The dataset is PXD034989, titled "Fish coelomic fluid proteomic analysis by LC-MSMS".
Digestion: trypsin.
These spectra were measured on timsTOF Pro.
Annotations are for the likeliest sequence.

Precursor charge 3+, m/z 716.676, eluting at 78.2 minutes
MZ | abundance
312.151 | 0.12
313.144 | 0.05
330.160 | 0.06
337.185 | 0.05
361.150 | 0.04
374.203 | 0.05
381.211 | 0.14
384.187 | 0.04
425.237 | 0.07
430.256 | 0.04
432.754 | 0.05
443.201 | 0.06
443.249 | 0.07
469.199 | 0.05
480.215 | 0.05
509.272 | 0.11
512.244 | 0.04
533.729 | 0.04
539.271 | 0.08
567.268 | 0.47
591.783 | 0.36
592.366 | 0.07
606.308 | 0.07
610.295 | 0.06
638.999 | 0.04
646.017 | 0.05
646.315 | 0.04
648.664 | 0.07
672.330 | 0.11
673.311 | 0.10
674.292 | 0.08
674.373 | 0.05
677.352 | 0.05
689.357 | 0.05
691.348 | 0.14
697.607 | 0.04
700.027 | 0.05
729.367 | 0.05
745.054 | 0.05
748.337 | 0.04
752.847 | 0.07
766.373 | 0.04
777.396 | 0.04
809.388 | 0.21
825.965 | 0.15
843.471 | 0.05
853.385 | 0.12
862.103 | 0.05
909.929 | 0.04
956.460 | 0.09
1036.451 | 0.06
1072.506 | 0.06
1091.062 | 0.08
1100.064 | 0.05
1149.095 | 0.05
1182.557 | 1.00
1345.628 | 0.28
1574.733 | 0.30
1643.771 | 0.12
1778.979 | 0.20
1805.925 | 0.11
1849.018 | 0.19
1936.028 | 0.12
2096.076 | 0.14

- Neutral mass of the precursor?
  2147.006 Da, which is the difference m/z − 1.00728 multiplied by 3.

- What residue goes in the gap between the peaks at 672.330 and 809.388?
  They sit 137.058 apart, and that matches histidine (H) (residue mass 137.059).

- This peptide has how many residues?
  Its length is 18 residues.

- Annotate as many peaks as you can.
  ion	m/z
y3 +SFK	381.211
y4 +Q	509.272
y5 +Y	672.330
y6 +H	809.388
y7 +F	956.460
y9 +PE	1182.557
y9 2+	591.783
y10 +Y	1345.628
y10 2+	673.311
y13 +ASA	1574.733
y14 2+ +M	853.385
y15 2+ +L	909.929
b3 +DIT	330.160
b4 +L	443.249
b3-H2O	312.151
b4-H2O	425.237
int PEFHY	674.292

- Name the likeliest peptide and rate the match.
  DITLMASAYPEFHYQSFK
ID confidence: 99%